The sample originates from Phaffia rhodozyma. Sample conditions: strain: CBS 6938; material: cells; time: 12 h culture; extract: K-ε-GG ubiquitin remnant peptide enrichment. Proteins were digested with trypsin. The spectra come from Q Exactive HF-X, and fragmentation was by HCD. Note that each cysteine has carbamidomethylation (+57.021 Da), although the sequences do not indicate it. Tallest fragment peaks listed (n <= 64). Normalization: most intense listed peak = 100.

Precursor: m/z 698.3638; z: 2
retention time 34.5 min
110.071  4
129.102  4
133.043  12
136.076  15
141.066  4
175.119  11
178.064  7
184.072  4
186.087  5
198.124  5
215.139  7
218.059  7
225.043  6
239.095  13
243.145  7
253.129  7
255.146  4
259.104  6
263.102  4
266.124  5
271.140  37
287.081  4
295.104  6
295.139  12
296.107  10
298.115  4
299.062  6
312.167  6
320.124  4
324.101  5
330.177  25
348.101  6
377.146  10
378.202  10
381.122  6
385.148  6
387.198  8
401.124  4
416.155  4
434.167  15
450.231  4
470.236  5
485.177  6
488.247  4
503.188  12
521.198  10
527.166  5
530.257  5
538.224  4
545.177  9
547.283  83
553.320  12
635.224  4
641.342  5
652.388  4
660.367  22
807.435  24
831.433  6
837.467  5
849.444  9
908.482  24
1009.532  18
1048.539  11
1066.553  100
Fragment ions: 175.119 is y1+, 450.231 is y4+, 547.283 is y5+, 660.367 is y6+, 807.435 is y7+, 908.482 is y8+, 1009.532 is y9+, 1066.553 is y10+, 330.177 is b2+, 387.198 is b3+, 488.247 is b4+, 849.444 is b7+, 530.257 is y5-NH3+, 1048.539 is y10-H2O+, 312.167 is b2-H2O+, 470.236 is b4-H2O+, 831.433 is b7-H2O+
Best hit: SK[GG]GTTFLPSTSR (near certain)
Mods: a diglycine remnant of ubiquitin on K2
Chemical formula: C59H98N18O21
Calculated mass: 1394.7154 Da
Mass error: -1.7 ppm
Cleavages seen: 8 of 11
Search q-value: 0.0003
Neutral mass: 1394.713 Da